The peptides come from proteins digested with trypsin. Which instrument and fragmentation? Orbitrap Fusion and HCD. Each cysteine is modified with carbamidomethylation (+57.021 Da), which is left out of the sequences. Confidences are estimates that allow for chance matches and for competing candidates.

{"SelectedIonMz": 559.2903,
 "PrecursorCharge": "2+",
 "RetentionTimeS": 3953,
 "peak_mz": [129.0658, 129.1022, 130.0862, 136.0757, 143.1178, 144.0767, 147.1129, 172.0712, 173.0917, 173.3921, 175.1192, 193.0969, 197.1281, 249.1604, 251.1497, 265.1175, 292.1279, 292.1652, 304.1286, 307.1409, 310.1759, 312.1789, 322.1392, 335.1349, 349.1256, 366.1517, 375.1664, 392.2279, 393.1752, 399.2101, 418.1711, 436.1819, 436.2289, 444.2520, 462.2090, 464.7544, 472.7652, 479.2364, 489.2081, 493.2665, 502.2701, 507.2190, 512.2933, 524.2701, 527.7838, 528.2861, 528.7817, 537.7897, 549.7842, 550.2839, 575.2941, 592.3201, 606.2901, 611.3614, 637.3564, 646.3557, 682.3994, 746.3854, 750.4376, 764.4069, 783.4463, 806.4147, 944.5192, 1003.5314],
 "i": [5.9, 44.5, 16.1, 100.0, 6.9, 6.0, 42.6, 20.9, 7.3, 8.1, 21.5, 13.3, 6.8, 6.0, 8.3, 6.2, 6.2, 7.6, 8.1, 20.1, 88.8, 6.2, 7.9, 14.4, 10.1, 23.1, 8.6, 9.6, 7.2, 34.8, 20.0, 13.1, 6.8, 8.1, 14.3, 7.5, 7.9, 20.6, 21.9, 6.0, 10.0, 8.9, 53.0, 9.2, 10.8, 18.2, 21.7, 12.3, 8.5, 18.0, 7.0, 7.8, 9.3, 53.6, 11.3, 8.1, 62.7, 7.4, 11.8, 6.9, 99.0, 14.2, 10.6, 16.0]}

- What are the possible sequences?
  [Carbamyl]-AGYTAVISHR
Est. probability: 90%

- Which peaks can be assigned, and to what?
  175.12 -> y1, 312.18 -> y2, 399.21 -> y3, 512.29 -> y4, 611.36 -> y5, 682.40 -> y6, 783.45 -> y7, 392.23 -> y7^2+, 1003.53 -> y9, 502.27 -> y9^2+, 172.07 -> b2, 335.13 -> b3, 436.18 -> b4, 507.22 -> b5, 606.29 -> b6, 464.75 -> y8-H2O^2+, 493.27 -> y9-H2O^2+, 418.17 -> b4-H2O, 489.21 -> b5-H2O, 144.08 -> a2, 307.14 -> a3, 550.28 -> p-H2O^2+, 173.09 -> internal TA, 265.12 -> internal YT, 304.13 -> internal GYT-H2O, 322.14 -> internal GYT, 393.18 -> internal GYTA, 136.08 -> imm Y

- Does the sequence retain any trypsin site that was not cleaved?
  None were missed.

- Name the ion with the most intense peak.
  The peak at m/z 136.0757 is the ion imm Y, which here means the immonium ion of tyrosine.

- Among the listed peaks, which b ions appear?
  b2, b3, b4, b5 and b6.